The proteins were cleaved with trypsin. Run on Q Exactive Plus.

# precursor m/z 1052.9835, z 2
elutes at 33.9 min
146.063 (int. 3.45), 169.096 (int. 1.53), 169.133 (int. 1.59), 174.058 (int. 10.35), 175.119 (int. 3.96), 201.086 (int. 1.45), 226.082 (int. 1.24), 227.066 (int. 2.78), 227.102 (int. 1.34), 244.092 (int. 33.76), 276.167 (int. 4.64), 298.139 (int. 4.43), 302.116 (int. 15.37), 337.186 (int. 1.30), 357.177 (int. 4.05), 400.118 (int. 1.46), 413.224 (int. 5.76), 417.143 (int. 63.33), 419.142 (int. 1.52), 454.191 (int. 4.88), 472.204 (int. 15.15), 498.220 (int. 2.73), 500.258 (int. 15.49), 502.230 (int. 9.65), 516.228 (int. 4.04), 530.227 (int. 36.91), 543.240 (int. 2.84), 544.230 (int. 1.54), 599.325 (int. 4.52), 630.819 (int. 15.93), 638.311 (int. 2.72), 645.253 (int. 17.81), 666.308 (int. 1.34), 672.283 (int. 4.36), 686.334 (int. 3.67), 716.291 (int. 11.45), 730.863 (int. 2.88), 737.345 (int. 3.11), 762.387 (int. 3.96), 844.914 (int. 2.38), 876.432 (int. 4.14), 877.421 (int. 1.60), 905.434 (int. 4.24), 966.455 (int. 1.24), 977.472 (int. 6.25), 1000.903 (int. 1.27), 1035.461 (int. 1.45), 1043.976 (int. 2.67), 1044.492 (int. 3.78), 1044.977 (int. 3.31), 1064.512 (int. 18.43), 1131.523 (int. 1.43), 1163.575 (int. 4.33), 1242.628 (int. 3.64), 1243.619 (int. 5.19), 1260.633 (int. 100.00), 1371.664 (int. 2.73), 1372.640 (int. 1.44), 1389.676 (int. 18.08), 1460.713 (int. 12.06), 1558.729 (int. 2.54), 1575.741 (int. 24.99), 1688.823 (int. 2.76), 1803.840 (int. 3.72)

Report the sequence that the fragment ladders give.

A neutral mass of 2103.952 Da follows from the precursor at m/z 1052.9835 with charge 2+.

y ladder (C-terminus first), start = water + proton (19.018):
y1 175.119: +156.101 = R
y2 276.167: +101.048 = T
y3 413.224: +137.057 = H
y4 500.258: +87.034 = S
y5 599.325: +99.067 = V
y6 762.387: +163.062 = Y
y7 876.432: +114.045 = N
y8 977.472: +101.040 = T
y9 1064.512: +87.040 = S
y10 1163.575: +99.063 = V
y11 1260.633: +97.058 = P
y12 1389.676: +129.043 = E
y13 1460.713: +71.037 = A
y14 1575.741: +115.028 = D
y15 1688.823: +113.082 = L/I
y16 1803.840: +115.017 = D
Last y ion to MH+: 301.12 = tentatively D + W, order unknown

b series, read from the N-terminus, beginning at a proton (1.007):
b1 174.058: +173.051 = M with the terminal +42.01
b2 302.116: +128.058 = Q
b3 417.143: +115.027 = D
b4 530.227: +113.084 = L/I
b5 645.253: +115.026 = D
b6 716.291: +71.038 = A

Peptide: (ac)-MQDIDAEPVSTNYVSHTR | calculated mass: 2103.953 Da. Note that the steps do not separate L from I.

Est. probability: 99%
Peak assignments:
146.063 a(1)
174.058 b(1)
175.119 y(1)
201.086 internal AE
227.102 internal EP
244.092 internal QD
276.167 y(2)
298.139 internal AEP
302.116 b(2)
357.177 internal QDI
400.118 b(3)-NH3
413.224 y(3)
417.143 b(3)
472.204 internal QDID
500.258 y(4)
502.230 a(4)
530.227 b(4)
599.325 y(5)
630.819 y(11)^2
645.253 b(5)
686.334 y(12)-H2O^2
716.291 b(6)
730.863 y(13)^2
762.387 y(6)
844.914 y(15)^2
876.432 y(7)
966.455 y(17)^2
977.472 y(8)
1043.976 prec-H2O^2
1064.512 y(9)
1163.575 y(10)
1242.628 y(11)-H2O
1260.633 y(11)
1371.664 y(12)-H2O
1372.640 y(12)-NH3
1389.676 y(12)
1460.713 y(13)
1575.741 y(14)
1688.823 y(15)
1803.840 y(16)